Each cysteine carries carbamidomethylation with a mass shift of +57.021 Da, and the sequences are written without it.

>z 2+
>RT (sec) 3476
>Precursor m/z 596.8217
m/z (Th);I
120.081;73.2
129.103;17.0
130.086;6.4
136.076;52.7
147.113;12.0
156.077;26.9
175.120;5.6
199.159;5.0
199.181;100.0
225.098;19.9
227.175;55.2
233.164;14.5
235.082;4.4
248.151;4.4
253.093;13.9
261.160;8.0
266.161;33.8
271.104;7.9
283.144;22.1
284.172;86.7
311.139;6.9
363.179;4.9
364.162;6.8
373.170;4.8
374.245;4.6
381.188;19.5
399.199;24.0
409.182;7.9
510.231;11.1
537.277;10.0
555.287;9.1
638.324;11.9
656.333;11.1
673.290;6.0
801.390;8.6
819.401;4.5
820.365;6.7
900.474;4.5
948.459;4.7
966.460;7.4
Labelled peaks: 120.081 is imm F, 129.103 is y1-H2O, 130.086 is y1-NH3, 136.076 is imm Y, 147.113 is y1, 199.181 is a2, 225.098 is int N(deam)H-CO, 227.175 is b2, 233.164 is int LF-CO, 253.093 is int N(deam)H, 261.160 is int LF, 266.161 is y2-H2O, 283.144 is int FY-CO, 284.172 is y2, 311.139 is int FY, 373.170 is int TGVN(deam), 374.245 is b3, 381.188 is y3-H2O, 399.199 is y3, 409.182 is int GVN(deam)H, 555.287 is y5, 638.324 is y6-H2O, 656.333 is y6, 801.390 is y7-H2O, 819.401 is y7, 948.459 is y8-H2O, 966.460 is y8
Suggested sequence: ILFYTGVN(deam)HK (prob. 99%)
Modified residues: deamidation on N8
Molecular formula: C57H85N13O15
Monoisotopic mass: 1191.6288 Da
Error: +0.0 ppm
Bond coverage: 7 of 9
Taxon: Proteus mirabilis

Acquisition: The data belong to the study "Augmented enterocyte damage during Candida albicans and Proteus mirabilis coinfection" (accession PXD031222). Organisms in this study: Candida albicans and Proteus mirabilis HI4320. Sample details: strain: HI4320; medium: KBM cell culture medium; treatment: none (unconditioned medium); time: 5 h. Proteolysis was carried out with trypsin. Mass spectrometer: Q Exactive HF.